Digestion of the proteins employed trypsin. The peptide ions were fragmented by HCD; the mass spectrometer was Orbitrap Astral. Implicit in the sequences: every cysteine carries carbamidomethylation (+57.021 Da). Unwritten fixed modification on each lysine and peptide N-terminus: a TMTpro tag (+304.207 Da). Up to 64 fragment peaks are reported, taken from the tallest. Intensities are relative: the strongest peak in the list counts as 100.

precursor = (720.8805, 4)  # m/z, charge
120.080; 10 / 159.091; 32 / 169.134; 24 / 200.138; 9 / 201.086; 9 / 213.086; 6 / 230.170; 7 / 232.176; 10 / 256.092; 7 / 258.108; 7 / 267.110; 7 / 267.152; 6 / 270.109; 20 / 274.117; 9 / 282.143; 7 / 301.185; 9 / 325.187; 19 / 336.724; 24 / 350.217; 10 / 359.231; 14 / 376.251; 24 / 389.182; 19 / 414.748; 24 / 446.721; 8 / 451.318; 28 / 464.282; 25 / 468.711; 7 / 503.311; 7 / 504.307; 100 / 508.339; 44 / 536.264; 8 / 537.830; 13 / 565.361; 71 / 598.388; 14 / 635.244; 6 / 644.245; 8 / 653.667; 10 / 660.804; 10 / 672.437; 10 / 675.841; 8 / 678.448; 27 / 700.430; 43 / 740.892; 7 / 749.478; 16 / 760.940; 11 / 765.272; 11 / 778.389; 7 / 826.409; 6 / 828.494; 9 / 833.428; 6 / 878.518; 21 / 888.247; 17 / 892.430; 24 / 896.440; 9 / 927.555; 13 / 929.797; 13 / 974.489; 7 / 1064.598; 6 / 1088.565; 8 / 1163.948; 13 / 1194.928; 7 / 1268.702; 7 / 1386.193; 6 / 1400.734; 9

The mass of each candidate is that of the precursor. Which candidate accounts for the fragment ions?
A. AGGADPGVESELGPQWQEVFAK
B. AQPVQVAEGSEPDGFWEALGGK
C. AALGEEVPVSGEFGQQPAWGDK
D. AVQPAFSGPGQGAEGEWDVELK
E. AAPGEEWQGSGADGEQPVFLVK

AQPVQVAEGSEPDGFWEALGGK, listed as B. Looking at matched b and y ions, we get 2 for A, 15 for B, 2 for C, 3 for D and 2 for E.

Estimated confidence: 0.99
Fragment matches:
504.307,b2
565.361,y3
508.339,y2
700.430,b4
159.091,imm(W)
451.318,y1
678.448,y4
376.251,b1
878.518,y6
270.109,int PDG
325.187,int QPV
749.478,y5
927.555,b6
120.080,imm(F)
672.437,a4
201.086,int AE
1400.734,b11
828.494,b5
740.892,y11++
1268.702,y9
258.108,int AEG
213.086,int PD
1064.598,y7